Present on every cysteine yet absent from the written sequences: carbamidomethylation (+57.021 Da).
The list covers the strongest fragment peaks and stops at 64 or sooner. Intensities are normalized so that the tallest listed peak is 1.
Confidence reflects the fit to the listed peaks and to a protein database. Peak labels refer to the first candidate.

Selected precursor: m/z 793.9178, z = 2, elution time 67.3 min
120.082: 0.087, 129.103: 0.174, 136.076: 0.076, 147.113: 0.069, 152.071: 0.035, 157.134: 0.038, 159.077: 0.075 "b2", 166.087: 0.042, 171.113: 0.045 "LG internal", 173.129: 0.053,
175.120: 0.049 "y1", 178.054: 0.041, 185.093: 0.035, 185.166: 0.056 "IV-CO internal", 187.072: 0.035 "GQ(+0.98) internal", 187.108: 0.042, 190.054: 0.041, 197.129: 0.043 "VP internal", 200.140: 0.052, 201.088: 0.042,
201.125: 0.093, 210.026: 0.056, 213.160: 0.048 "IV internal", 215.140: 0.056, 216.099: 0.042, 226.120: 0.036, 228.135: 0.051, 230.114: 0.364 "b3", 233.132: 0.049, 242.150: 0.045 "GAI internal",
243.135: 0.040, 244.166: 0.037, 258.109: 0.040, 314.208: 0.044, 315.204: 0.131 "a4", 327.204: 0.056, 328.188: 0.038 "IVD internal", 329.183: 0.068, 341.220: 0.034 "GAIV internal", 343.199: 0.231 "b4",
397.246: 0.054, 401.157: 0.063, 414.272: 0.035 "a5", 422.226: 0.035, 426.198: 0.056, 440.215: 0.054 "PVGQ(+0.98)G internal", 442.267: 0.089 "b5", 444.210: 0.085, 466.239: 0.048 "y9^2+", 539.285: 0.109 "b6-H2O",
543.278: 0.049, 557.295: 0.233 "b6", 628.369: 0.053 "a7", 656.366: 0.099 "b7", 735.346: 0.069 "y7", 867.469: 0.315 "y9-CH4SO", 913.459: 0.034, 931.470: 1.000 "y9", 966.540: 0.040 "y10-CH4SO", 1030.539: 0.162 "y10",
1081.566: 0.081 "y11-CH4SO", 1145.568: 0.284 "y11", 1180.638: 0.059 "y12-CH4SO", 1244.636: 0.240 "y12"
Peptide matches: {"TGAIVDVPVGQ(+0.98)GM(+15.99)LGR": 0.80}
Precursor neutral mass: 1585.821 Da

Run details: The sample was digested using trypsin. Setup: Q Exactive, HCD.